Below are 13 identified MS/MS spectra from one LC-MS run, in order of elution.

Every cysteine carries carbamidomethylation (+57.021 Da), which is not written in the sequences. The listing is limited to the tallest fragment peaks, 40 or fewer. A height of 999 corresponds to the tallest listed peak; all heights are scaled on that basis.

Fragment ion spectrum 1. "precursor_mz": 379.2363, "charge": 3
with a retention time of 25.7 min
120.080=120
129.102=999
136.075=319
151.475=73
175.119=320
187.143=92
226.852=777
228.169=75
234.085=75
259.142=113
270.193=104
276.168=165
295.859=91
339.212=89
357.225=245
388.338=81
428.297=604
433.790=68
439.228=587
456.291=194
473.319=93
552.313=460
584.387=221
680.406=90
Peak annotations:
mz,ion
175.119,y1
276.168,y2
439.228,y3
552.313,y4
680.406,y5
270.193,b2
357.225,b3
456.291,b4
584.387,b5
259.142,y2-NH3
339.212,b3-H2O
428.297,a4
228.169,int VK
136.075,immonium Y
Top candidate: RLSVKLYTR
Assignment confidence: high
Also possible: n/a
Elemental formula: C51H90N16O13 | Calculated monoisotopic mass: 1134.6873 Da | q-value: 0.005 | Species: Equus caballus | Neutral mass: 1134.687 Da | Residues the ladder does not order: R1-L2

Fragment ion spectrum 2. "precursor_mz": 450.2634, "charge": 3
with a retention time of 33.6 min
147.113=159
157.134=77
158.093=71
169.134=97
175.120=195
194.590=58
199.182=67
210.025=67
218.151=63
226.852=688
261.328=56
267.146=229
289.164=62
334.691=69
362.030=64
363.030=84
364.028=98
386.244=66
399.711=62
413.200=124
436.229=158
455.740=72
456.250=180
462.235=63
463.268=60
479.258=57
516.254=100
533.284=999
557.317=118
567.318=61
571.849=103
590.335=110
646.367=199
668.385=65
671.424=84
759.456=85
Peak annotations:
mz,ion
175.120,y1
289.164,y2
436.229,y3
533.284,y4
267.146,y4++
646.367,y5
759.456,y6
462.235,b4
590.335,b5
158.093,y1-NH3
516.254,y4-NH3
Top candidate: KTTMKIIPFNR
Assignment confidence: high
Also possible: n/a
Elemental formula: C61H105N17O15S | Calculated monoisotopic mass: 1347.7697 Da | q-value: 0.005 | Species: Equus caballus | Neutral mass: 1347.768 Da | Residues the ladder does not order: K1-M4

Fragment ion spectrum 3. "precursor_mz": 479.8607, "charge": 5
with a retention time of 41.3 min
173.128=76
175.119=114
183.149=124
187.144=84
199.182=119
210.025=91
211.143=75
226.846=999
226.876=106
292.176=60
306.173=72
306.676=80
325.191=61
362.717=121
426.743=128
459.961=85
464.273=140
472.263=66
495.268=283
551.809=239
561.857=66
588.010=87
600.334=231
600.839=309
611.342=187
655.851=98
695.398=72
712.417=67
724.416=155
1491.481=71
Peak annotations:
mz,ion
175.119,y1
712.417,y6
495.268,y8++
551.809,y9++
600.334,y10++
464.273,b4
611.342,b5
306.173,b5++
724.416,b6
362.717,b6++
426.743,b7++
695.398,y6-NH3
655.851,y11-NH3++
183.149,int PI-CO
211.143,int PI
600.839,y10++ isotope
Top candidate: RGHLFLQTDQPIYNPGQRVR
Assignment confidence: fairly high
Also possible: n/a
Elemental formula: C106H167N35O29 | Calculated monoisotopic mass: 2394.2669 Da | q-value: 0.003 | Species: Equus caballus | Neutral mass: 2394.267 Da | Residues the ladder does not order: R1-L4, T8-Q10, Y13-N14, P15-V19

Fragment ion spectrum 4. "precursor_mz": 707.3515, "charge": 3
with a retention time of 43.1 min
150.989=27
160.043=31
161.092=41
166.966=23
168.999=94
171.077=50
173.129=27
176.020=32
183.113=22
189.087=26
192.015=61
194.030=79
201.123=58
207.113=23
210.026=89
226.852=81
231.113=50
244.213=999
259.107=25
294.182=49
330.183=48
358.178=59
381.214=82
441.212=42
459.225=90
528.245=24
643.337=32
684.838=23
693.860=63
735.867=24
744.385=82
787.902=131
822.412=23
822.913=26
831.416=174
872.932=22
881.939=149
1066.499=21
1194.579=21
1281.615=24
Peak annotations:
mz,ion
294.182,y2
381.214,y3
643.337,y12++
693.860,y13++
744.385,y14++
787.902,y15++
831.416,y16++
881.939,y17++
259.107,b2
358.178,b3
459.225,b4
735.867,y14-NH3++
822.412,y16-H2O++
872.932,y17-H2O++
441.212,b4-H2O
528.245,b5-H2O
231.113,a2
330.183,a3
822.913,y16-H2O++ isotope
Top candidate: [Gln->pyro-Glu]-QFVTSSTTFNRGGSASKSFK
Assignment confidence: fairly high
Also possible: n/a
Elemental formula: C93H142N26O31 | Calculated monoisotopic mass: 2119.0334 Da | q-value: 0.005 | Neutral mass: 2119.033 Da | Residues the ladder does not order: Q1-F2, F9-K17, F19-K20

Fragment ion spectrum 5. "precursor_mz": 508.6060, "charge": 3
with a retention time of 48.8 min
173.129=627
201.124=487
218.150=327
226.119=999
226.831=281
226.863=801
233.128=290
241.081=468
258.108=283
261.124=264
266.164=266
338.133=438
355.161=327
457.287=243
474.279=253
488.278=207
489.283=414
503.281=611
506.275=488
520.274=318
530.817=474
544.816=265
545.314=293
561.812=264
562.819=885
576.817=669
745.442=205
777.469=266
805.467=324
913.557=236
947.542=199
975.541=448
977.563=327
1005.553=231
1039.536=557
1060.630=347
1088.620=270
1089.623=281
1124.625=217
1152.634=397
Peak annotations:
mz,ion
201.124,b2
745.442,b6
1005.553,b8
503.281,b8++
1152.634,b9
576.817,b9++
258.108,y2-NH3
355.161,y3-NH3
173.129,a2
977.563,a8
1124.625,a9
Top candidate: ISM[Oxidation]KIRPYFPQQ
Assignment confidence: fairly high
Also possible: n/a
Elemental formula: C70H110N18O18S | Calculated monoisotopic mass: 1522.7966 Da | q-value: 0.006 | Species: Equus caballus | Neutral mass: 1522.796 Da | Residues the ladder does not order: I1-S2, M3-R6, P7-Y8, P10-Q12

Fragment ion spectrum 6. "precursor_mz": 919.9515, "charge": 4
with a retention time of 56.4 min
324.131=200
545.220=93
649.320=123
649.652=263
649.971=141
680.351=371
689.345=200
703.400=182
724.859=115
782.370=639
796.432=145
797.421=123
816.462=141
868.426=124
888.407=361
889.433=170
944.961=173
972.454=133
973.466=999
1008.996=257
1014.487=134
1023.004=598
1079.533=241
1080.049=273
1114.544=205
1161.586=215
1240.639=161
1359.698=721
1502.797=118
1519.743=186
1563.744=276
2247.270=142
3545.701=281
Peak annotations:
mz,ion
703.400,y6
1161.586,y10
1359.698,y12
680.351,y12++
1519.743,y13
1008.996,y18++
796.432,b7
689.345,b13++
724.859,b14++
1563.744,b15
782.370,b15++
888.407,b17++
944.961,b18++
973.466,b19++
649.320,b19+++
1023.004,b20++
1079.533,b21++
1014.487,b20-NH3++
324.131,int HAD
649.652,b19+++ isotope
Top candidate: VERKAPDAGGCVHADPDLGVLCPTGCQLQDTLVK
Assignment confidence: fairly high
Also possible: n/a
Elemental formula: C154H254N46O52S3 | Calculated monoisotopic mass: 3675.7807 Da | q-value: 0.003 | Species: Equus caballus | Neutral mass: 3675.777 Da | Residues the ladder does not order: V1-D7, A8-H13, P23-T24, G25-L28, Q29-K34

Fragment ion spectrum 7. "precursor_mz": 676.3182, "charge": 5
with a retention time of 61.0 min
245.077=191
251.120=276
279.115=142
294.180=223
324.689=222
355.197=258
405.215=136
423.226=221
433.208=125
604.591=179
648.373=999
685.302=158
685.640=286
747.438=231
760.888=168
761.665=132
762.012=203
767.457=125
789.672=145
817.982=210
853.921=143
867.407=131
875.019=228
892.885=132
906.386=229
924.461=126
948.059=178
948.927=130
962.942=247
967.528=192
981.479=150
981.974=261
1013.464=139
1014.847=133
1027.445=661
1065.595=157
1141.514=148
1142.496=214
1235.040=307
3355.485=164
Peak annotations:
mz,ion
294.180,y2
423.226,y3
648.373,y5
324.689,y5++
747.438,y6
967.528,y8
906.386,b15++
604.591,b15+++
962.942,b16++
1027.445,b17++
685.302,b17+++
1141.514,b19++
405.215,y3-H2O
853.921,y15-H2O++
245.077,int DE
355.197,int PKE
685.640,b17+++ isotope
Top candidate: CCTDSLAERRPCFSALELDEGYVPKEFK
Assignment confidence: fairly high
Also possible: n/a
Elemental formula: C145H225N39O48S3 | Calculated monoisotopic mass: 3376.5526 Da | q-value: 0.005 | Species: Equus caballus | Neutral mass: 3376.555 Da | Residues the ladder does not order: C1-A15, L18-D19, G21-Y22, P24-K25, F27-K28

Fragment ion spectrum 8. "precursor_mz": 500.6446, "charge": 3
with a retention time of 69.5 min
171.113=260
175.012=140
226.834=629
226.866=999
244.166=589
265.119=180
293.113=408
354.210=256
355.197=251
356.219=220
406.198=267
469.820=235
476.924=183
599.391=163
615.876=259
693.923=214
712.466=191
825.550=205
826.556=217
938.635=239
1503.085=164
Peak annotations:
mz,ion
244.166,y2
599.391,y5
712.466,y6
825.550,y7
938.635,y8
469.820,y8++
615.876,y10++
693.923,y12++
171.113,b2
354.210,y3-H2O
355.197,y3-NH3
265.119,int YE-CO
293.113,int YE
356.219,int ELL
406.198,int YEL
826.556,y7 isotope
Top candidate: LGVYELLLKVQPK
Assignment confidence: high
Also possible: n/a
Elemental formula: C72H122N16O18 | Calculated monoisotopic mass: 1498.9123 Da | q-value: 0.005 | Species: Equus caballus | Neutral mass: 1498.912 Da | Residues the ladder does not order: Y4-E5, K9-Q11, P12-K13

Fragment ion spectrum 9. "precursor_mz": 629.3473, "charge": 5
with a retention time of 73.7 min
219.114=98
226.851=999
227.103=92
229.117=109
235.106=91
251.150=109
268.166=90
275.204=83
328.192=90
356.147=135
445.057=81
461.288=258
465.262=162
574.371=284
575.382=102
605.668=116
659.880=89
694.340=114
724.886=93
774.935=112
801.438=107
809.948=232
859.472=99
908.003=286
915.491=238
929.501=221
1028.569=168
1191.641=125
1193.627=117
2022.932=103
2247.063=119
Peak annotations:
mz,ion
275.204,y2
801.438,y7
915.491,y9
1028.569,y10
1191.641,y11
724.886,y13++
809.948,y15++
859.472,y16++
908.003,y17++
605.668,y17+++
268.166,int PVA
461.288,int PILH
574.371,int PILHI
Top candidate: ANPILHIPEELTPVAVEKYLGGTDNPVKK
Assignment confidence: fairly high
Also possible: n/a
Elemental formula: C143H232N36O43 | Calculated monoisotopic mass: 3141.7074 Da | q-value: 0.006 | Species: Equus caballus | Neutral mass: 3141.700 Da | Residues the ladder does not order: A1-T12, A15-V16, E17-K18, T23-V27

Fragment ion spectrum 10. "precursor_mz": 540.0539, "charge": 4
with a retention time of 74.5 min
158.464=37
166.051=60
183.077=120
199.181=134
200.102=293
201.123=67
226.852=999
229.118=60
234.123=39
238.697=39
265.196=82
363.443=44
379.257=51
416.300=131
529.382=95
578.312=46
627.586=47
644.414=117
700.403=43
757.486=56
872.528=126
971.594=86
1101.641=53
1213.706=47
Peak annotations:
mz,ion
416.300,y3
529.382,y4
265.196,y4++
644.414,y5
757.486,y6
379.257,y6++
872.528,y7
971.594,y8
1213.706,y10
200.102,b2
183.077,b2-NH3
201.123,int ID-CO
229.118,int ID
Top candidate: AQLIDM[Oxidation]KQLEVDIDIKIR
Assignment confidence: fairly high
Also possible: n/a
Elemental formula: C94H165N25O30S | Calculated monoisotopic mass: 2156.1875 Da | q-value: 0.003 | Species: Equus caballus | Neutral mass: 2156.186 Da | Residues the ladder does not order: A1-Q2, L3-Q8, L9-E10, K16-R18

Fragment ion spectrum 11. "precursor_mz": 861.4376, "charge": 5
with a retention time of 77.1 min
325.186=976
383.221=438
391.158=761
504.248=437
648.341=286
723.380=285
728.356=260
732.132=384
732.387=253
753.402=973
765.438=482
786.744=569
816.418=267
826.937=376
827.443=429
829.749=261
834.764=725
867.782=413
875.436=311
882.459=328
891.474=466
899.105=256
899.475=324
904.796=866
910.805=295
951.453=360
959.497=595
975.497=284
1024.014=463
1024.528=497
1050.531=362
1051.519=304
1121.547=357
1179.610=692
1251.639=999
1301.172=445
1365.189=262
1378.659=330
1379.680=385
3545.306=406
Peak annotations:
mz,ion
765.438,y6
383.221,y6++
648.341,y12++
753.402,y14++
826.937,y15++
959.497,y17++
1024.014,y18++
1179.610,y21++
786.744,y21+++
1251.639,y23++
834.764,y23+++
1301.172,y24++
867.782,y24+++
1365.189,y25++
391.158,b3
504.248,b4
951.453,b8
1050.531,b9
1121.547,b10
1378.659,b12
1051.519,y9-NH3
882.459,y16-NH3++
325.186,int PVQ
827.443,y15++ isotope
Top candidate: DFQLFKDGVAQEPVQVGSPTIEHQFPLGAVTSDTRGLYR
Assignment confidence: fairly high
Also possible: n/a
Elemental formula: C193H296N52O60 | Calculated monoisotopic mass: 4302.1709 Da | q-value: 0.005 | Species: Equus caballus | Neutral mass: 4302.152 Da | Residues the ladder does not order: D1-Q3, F5-G8, Q11-E12, P13-V14, G17-S18, P19-I21, H23-Q24, P26-L27, G28-D33, T34-R39

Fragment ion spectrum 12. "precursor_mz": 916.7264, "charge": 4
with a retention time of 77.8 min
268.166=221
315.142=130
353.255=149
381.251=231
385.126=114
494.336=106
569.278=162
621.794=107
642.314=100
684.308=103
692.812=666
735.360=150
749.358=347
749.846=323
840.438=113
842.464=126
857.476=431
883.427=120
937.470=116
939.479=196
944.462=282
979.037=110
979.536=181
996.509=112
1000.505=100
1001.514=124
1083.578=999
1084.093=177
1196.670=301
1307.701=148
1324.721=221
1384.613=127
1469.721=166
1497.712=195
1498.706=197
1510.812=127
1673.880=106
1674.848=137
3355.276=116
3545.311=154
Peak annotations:
mz,ion
857.476,y7
1083.578,y9
1196.670,y10
1324.721,y11
1510.812,y12
1673.880,y13
979.037,y16++
1084.093,y18++
385.126,b3
1384.613,b13
692.812,b13++
1497.712,b14
749.358,b14++
939.479,b18++
1307.701,y11-NH3
684.308,b13-NH3++
268.166,int PIG
381.251,int IPIG
494.336,int PIGLL
979.536,y16++ isotope
1498.706,b14 isotope
Top candidate: SCHTGLGRSAGWNIPIGLLYWQLPEPRESLQK
Assignment confidence: fairly high
Also possible: n/a
Elemental formula: C165H255N47O46S | Calculated monoisotopic mass: 3662.8780 Da | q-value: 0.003 | Neutral mass: 3662.876 Da | Residues the ladder does not order: S1-H3, T4-N13, P15-I16, G17-L18, P24-E25, P26-K32

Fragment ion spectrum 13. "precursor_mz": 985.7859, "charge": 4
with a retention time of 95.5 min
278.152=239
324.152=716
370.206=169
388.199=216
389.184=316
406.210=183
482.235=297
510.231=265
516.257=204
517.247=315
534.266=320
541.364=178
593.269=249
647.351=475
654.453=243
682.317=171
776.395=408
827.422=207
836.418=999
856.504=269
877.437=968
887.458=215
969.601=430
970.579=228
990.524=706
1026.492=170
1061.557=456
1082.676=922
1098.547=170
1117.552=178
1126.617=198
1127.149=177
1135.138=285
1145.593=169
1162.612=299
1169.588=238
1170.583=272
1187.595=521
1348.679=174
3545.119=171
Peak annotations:
mz,ion
278.152,y2
406.210,y3
534.266,y4
647.351,y5
776.395,y6
877.437,y7
990.524,y8
1061.557,y9
1162.612,y10
1348.679,y11
836.418,y14++
541.364,b5
654.453,b6
856.504,b8
969.601,b9
1082.676,b10
1135.138,b21++
388.199,y3-H2O
389.184,y3-NH3
516.257,y4-H2O
517.247,y4-NH3
1145.593,y10-NH3
827.422,y14-H2O++
1098.547,y19-NH3++
1126.617,b21-NH3++
324.152,int PPE
370.206,int QLQ
510.231,int PPEW
682.317,int PPEWTA
Top candidate: LKVSLLSDLLPADFKSQLQTAPPEWTALTEIQQMK
Assignment confidence: fairly high
Also possible: n/a
Elemental formula: C179H291N43O54S | Calculated monoisotopic mass: 3939.1067 Da | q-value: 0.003 | Neutral mass: 3939.114 Da | Residues the ladder does not order: L1-L5, S7-D8, P11-A21, P22-E24, M34-K35

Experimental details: The sample was prepared from Equus caballus. Proteins were digested with trypsin. Fragmentation used: HCD.